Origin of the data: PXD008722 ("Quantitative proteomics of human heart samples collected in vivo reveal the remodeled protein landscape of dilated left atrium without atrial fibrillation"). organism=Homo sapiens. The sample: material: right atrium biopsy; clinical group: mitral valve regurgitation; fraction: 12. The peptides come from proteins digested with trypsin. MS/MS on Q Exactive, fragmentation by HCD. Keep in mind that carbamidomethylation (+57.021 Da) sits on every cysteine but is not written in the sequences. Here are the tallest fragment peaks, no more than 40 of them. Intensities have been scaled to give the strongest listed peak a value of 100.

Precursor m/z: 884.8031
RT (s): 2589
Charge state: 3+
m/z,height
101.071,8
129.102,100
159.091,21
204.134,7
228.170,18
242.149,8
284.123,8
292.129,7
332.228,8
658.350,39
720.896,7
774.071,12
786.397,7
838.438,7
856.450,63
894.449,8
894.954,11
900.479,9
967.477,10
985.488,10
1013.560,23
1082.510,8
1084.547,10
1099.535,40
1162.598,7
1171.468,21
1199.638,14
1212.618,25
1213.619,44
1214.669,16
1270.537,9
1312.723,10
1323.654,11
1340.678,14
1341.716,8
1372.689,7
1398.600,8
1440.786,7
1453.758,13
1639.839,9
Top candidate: VKTGVTGEQIWLQINEPTPNDKGK
Estimated probability: 99%
Mods: none
Theoretical neutral mass: 2651.3919 Da
Precursor error: -1.7 ppm
Intensity explained: 75%
Species: Homo sapiens
Observed mass: 2651.387 Da
Order taken from the database: V1-K2, G4-V5, T6-Q9, P17-T18, P19-D21, G23-K24
Interpreted peaks: 129.10: y1-H2O, 856.45: y8, 1099.54: y10, 658.35: y6, 1212.62: y11, 1013.56: b10, 159.09: immonium W, 228.17: b2, 1199.64: b11, 1340.68: y12, 1453.76: y13, 1323.65: y12-NH3, 1312.72: b12, 967.48: y9-H2O, 1084.55: y19++, 985.49: y9, 1639.84: y14, 900.48: b9, 242.15: internal QI, 332.23: y3, 101.07: immonium Q, 1082.51: y10-NH3, 720.90: b13++, 204.13: y2, 838.44: y8-H2O, 1440.79: b13, 1162.60: y21++